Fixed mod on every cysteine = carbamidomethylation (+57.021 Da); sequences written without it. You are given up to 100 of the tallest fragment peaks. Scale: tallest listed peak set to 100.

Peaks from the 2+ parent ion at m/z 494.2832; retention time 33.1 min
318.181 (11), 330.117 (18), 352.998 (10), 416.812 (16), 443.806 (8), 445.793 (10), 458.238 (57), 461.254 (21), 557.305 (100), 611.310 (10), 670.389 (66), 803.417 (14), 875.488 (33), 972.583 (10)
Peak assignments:
y4	458.238
y5 +V	557.305
y6 +I	670.389
b3 +IGF	318.181
Candidate: IGFIVGEPR, fairly high
Modified residues: none | Theoretical neutral mass: 986.5549 Da | Precursor error: -3.1 ppm | Intensity explained: 61% | Bond coverage: 3 of 8 | Measured neutral mass: 986.552 Da

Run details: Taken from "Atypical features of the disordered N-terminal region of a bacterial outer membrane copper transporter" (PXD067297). Species: Caulobacter vibrioides NA1000. Protease used: trypsin. Run on timsTOF Pro.